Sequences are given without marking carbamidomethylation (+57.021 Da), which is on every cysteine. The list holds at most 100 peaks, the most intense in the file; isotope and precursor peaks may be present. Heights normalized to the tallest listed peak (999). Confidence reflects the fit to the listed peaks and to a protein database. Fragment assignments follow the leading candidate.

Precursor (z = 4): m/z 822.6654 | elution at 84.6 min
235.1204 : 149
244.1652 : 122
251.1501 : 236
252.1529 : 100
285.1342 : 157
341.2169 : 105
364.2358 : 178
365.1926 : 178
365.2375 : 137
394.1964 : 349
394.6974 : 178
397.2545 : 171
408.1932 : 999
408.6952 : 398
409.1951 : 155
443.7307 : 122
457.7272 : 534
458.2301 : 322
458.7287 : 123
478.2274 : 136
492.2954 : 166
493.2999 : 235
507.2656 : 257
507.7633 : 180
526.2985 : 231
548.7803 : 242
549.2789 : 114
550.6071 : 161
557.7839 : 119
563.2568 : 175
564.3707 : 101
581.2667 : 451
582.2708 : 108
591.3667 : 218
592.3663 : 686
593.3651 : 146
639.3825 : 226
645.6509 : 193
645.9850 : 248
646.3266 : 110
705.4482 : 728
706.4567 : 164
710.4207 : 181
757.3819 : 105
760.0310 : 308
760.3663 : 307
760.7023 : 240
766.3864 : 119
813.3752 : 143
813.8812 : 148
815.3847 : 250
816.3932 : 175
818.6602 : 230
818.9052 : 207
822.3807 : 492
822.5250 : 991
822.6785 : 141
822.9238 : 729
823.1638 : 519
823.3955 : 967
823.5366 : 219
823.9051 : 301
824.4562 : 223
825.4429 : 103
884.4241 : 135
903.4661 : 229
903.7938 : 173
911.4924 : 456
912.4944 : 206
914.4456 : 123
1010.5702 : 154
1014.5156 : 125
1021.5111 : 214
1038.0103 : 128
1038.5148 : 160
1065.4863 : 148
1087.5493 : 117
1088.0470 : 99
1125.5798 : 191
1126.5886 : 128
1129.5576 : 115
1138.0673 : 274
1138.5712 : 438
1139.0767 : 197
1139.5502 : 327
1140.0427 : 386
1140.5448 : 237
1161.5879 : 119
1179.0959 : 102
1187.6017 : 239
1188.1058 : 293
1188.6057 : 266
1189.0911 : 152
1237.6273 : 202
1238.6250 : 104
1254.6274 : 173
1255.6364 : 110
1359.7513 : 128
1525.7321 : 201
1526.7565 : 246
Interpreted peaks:
m/z 397.2545: y3
m/z 526.2985: y4
m/z 639.3825: y5
m/z 710.4207: y6
m/z 824.4562: y7
m/z 911.4924: y8
m/z 1010.5702: y9
m/z 1125.5798: y10
m/z 1254.6274: y11
m/z 1525.7321: y14
m/z 1038.0103: y19(2+)
m/z 1087.5493: y20(2+)
m/z 1138.0673: y21(2+)
m/z 1187.6017: y22(2+)
m/z 365.1926: b4
m/z 581.2667: b6
m/z 815.3847: b8
m/z 408.1932: b8(2+)
m/z 914.4456: b9
m/z 457.7272: b9(2+)
m/z 507.2656: b10(2+)
m/z 557.7839: b11(2+)
m/z 550.6071: b16(3+)
m/z 645.6509: b19(3+)
m/z 1139.5502: b22(2+)
m/z 760.0310: b22(3+)
m/z 1189.0911: b23(2+)
m/z 1129.5576: y21-NH3(2+)
m/z 1179.0959: y22-NH3(2+)
m/z 563.2568: b6-H2O
m/z 548.7803: b11-H2O(2+)
m/z 235.1204: PH internal
m/z 251.1501: HL internal
m/z 252.1529: HL internal isotope
m/z 408.6952: b8(2+) isotope
m/z 409.1951: b8(2+) 2nd isotope
m/z 458.2301: b9(2+) isotope
m/z 458.7287: b9(2+) 2nd isotope
m/z 507.7633: b10(2+) isotope
m/z 549.2789: b11-H2O(2+) isotope
m/z 582.2708: b6 isotope
m/z 645.9850: b19(3+) isotope
m/z 760.3663: b22(3+) isotope
m/z 760.7023: b22(3+) 2nd isotope
m/z 816.3932: b8 isotope
m/z 912.4944: y8 isotope
m/z 1038.5148: y19(2+) isotope
m/z 1088.0470: y20(2+) isotope
m/z 1126.5886: y10 isotope
m/z 1138.5712: y21(2+) isotope
m/z 1139.0767: y21(2+) 2nd isotope
m/z 1140.0427: b22(2+) isotope
m/z 1140.5448: b22(2+) 2nd isotope
m/z 1188.1058: y22(2+) isotope
m/z 1188.6057: y22(2+) 2nd isotope
m/z 1255.6364: y11 isotope
Shortlist:
- GAVHSEPHVVTVNGQHLGDVEDVSNAIEHLK: 0.99
PTMs: none
Chemical formula: C141H223N43O48
Calculated monoisotopic mass: 3286.6331 Da
Precursor error: -0.2 ppm
Intensity explained: 54%
Cleavages seen: 19 of 30
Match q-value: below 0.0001
Protein: VWFA domain-containing protein (NEMVEDRAFT_v1g225879, A8DW18)
Position in protein: 93-123
Measured neutral mass: 3286.632 Da

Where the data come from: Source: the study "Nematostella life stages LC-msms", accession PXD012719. Taxonomy: Nematostella vectensis. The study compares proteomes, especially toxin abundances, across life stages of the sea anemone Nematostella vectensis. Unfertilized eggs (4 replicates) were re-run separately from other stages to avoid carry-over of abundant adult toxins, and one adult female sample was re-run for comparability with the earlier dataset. Proteins were subjected to digestion with trypsin. Instrument and fragmentation method: Q Exactive, HCD.